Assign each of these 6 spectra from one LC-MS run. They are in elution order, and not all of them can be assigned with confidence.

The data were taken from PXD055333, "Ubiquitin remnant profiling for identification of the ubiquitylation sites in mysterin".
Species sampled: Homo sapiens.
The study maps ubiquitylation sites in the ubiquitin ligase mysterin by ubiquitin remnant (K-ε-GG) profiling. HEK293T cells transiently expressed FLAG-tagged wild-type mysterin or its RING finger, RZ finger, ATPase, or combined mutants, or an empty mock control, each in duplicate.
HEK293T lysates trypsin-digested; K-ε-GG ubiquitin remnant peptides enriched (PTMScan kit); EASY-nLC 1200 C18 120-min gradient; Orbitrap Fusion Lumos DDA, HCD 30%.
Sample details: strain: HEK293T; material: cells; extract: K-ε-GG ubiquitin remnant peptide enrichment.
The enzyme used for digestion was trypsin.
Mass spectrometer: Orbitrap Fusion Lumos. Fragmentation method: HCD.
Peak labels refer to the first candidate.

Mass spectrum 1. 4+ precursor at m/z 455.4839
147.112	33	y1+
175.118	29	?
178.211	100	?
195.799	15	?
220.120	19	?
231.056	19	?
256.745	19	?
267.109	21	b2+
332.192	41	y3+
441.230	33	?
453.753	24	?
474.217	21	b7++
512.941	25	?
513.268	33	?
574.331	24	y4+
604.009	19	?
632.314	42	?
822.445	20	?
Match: HEEEKFFLNAK(gg)GQK
How sure: 90%
Precursor mass error: +0.2 ppm
Intensity explained: 26%
Bonds covered: 5 of 13
From protein: Dolichyl-phosphate beta-glucosyltransferase (ALG5, Q9Y673)
Organism: Homo sapiens
Precursor neutral mass: 1817.906 Da
Residues whose order the peaks leave open: H1-E2, E3-F7, L8-A10, G12-Q13

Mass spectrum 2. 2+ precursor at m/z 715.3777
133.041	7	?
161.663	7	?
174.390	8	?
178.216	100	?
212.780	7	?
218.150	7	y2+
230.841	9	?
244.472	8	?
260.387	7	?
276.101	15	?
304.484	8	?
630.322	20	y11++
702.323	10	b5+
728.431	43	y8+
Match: GLC(cam)EK(gg)PLASAAAK
How sure: 90%
Precursor mass error: +0.9 ppm
Intensity explained: 31%
Bonds covered: 3 of 12
From protein: Transportin-3 (TNPO3, Q9Y5L0)
Organism: Homo sapiens
Precursor neutral mass: 1428.741 Da
Residues whose order the peaks leave open: G1-L2, C3-K5, P6-A11, A12-K13

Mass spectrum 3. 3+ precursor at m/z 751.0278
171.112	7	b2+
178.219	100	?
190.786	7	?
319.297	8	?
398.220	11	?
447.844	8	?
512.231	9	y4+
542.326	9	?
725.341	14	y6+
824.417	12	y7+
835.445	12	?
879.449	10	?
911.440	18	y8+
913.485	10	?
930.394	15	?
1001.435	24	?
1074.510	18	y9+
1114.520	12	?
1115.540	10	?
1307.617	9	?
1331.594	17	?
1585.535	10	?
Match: LGPNDQYK(gg)FYSVNVDYSK
How sure: 90%
Precursor mass error: +1.0 ppm
Intensity explained: 22%
Bonds covered: 6 of 17
From protein: Cytochrome c oxidase subunit NDUFA4 (NDUFA4, O00483)
Organism: Homo sapiens
Precursor neutral mass: 2250.062 Da
Residues whose order the peaks leave open: L1-G2, P3-F9, N13-V14, D15-K18

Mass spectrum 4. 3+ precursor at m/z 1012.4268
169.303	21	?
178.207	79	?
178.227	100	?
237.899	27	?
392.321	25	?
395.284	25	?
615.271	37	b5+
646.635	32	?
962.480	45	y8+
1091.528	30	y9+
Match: GDAEK(gg)PEEELEEDDDEELDETLSER
How sure: 60%
Runners-up: another sequence or form - 40%
Precursor neutral mass: 3034.259 Da

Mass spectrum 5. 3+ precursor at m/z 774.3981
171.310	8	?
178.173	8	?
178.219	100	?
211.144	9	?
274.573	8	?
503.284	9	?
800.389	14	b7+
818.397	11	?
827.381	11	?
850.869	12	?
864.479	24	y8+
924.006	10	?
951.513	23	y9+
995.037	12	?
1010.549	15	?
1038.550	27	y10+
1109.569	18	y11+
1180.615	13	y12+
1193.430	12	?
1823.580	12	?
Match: GNK(gg)GDITPLMAASSGGYLDIVK
How sure: 90%
Precursor mass error: -0.4 ppm
Intensity explained: 33%
Bonds covered: 6 of 21
From protein: Ankyrin repeat and KH domain-containing protein 1 (ANKHD1, Q8IWZ3)
Organism: Homo sapiens
Precursor neutral mass: 2320.172 Da
Residues whose order the peaks leave open: G1-T7, P8-M10, G15-K22

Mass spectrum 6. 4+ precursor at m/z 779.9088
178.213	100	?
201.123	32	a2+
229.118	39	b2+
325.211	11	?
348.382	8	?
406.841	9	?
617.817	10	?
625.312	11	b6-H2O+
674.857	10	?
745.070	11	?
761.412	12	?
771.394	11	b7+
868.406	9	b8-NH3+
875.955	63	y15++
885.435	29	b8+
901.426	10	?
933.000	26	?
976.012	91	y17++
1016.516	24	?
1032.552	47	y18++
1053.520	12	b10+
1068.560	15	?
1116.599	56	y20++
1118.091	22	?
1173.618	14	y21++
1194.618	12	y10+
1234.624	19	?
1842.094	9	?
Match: VELSDVQNPAISITENVLHFK(gg)AQGHGAK
How sure: 85%
Runners-up: another sequence or form - 15%
Precursor mass error: +0.3 ppm
Intensity explained: 59%
Bonds covered: 7 of 27
From protein: Very-long-chain (3R)-3-hydroxyacyl-CoA dehydratase 3 (HACD3, Q9P035)
Organism: Homo sapiens
Precursor neutral mass: 3115.606 Da
Residues whose order the peaks leave open: V1-E2, L3-Q7, P9-A10, S12-I13, T14-L18, H19-K28